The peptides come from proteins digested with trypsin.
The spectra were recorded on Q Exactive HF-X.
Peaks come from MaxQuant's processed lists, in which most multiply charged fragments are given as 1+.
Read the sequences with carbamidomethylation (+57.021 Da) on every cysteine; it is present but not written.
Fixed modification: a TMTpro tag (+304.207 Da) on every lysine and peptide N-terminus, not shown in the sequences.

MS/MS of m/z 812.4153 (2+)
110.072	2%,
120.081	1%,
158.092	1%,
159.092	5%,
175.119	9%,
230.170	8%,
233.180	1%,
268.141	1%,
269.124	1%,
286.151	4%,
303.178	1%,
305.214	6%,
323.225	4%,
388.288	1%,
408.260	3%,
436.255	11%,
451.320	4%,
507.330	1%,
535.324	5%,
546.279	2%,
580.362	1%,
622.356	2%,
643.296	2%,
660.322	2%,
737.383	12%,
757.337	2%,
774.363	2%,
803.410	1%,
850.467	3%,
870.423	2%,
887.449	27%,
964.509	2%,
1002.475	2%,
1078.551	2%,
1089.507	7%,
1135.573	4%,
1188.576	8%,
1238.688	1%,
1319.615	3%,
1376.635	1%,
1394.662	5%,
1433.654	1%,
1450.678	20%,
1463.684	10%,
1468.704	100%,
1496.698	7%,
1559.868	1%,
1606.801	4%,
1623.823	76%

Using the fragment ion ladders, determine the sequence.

Precursor m/z = 812.4153, charge = 2+, neutral mass = 1622.816 Da.

The y series is read from the C-terminus and starts from water plus a proton (19.018):
y1 175.119: +156.101 = R
y2 303.178: +128.059 = Q
y4 546.279: +243.101 = a gap, perhaps D + Q, or E + N, or G + W
y5 660.322: +114.043 = N
y6 774.363: +114.041 = N
y7 887.449: +113.086 = L/I
y8 1002.475: +115.026 = D
y9 1089.507: +87.032 = S
y10 1188.576: +99.069 = V
The whole peptide (MH+) lies 435.25 above the last y ion, matching M with the terminal +304.21

b ions in order from the N-terminus, measured from a proton (1.007):
b1 436.255: +435.248 = M with the terminal +304.21
b2 535.324: +99.069 = V
b3 622.356: +87.032 = S
b4 737.383: +115.027 = D
b5 850.467: +113.084 = L/I
b6 964.509: +114.042 = N
b7 1078.551: +114.042 = N
b8 1135.573: +57.022 = G
From: last b ion; to: whole peptide (MH+ - H2O); difference: 470.24 = an open gap

Joining the ladders at b 1135.573 and y 303.178: 186.08 = W

The matching sequence is MVSDINNGWQR, which has a calculated mass of 1622.816 Da. These steps cannot tell L from I.

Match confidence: high
Marked peaks: {"precursor": 1623.82, "y7": 887.45, "b4": 737.38, "b1": 436.26, "y1": 175.12, "y10": 1188.58, "y9": 1089.51, "intact tag": 305.21, "immonium W": 159.09, "b2": 535.32, "b8": 1135.57, "y2-NH3": 286.15, "a1": 408.26, "b5": 850.47, "y4": 546.28, "b6": 964.51, "y6": 774.36, "y8": 1002.48, "y5-NH3": 643.30, "y6-NH3": 757.34, "y5": 660.32, "b7": 1078.55, "y7-NH3": 870.42, "b3": 622.36, "precursor-H2O++": 803.41, "y1-NH3": 158.09, "y2": 303.18, "a2": 507.33}